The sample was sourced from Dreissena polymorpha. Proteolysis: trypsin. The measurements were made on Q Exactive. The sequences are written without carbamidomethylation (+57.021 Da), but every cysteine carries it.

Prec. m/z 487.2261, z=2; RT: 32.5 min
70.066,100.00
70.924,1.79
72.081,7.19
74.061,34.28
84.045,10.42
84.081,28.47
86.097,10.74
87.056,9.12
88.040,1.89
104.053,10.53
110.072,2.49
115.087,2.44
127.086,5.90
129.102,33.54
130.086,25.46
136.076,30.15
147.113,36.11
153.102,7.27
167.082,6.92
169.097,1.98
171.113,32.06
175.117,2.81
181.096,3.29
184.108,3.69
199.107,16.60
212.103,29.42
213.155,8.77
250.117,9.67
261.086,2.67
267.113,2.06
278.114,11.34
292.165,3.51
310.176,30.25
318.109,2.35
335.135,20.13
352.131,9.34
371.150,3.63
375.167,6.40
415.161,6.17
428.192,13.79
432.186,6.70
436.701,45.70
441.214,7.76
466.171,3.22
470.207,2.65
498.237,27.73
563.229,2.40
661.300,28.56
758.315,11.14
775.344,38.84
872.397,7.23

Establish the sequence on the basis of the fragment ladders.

Precursor record: m/z 487.2261 | charge 2+ | neutral mass 972.438 Da.

y series, C-terminal end first, starting from the mass of water plus a proton (19.018):
y1 147.113: +128.095 = K
y2 310.176: +163.063 = Y
y3 441.214: +131.038 = M
y4 498.237: +57.023 = G
y5 661.300: +163.063 = Y
y6 775.344: +114.044 = N
y7 872.397: +97.053 = P
The last y ion falls 101.05 short of MH+, which corresponds to T

Peptide matched to the spectrum: TPNYGMYK, computed mass 972.438 Da.

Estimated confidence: 99%
Annotation: 70.07: imm(P); 74.06: a1; 84.08: imm(K-NH3); 87.06: imm(N); 104.05: imm(M); 129.10: y1-H2O; 130.09: y1-NH3; 136.08: imm(Y); 147.11: y1; 171.11: a2; 181.10: b2-H2O; 184.11: int(PN-CO); 199.11: b2; 212.10: int(PN); 250.12: int(NY-CO); 278.11: int(NY); 292.17: y2-H2O; 310.18: y2; 335.14: int(NYG); 352.13: int(YGM); 375.17: int(PNY); 428.19: y7-NH3++; 432.19: int(PNYG); 436.70: y7++; 441.21: y3; 466.17: int(NYGM); 498.24: y4; 563.23: int(PNYGM); 661.30: y5; 758.32: y6-NH3; 775.34: y6; 872.40: y7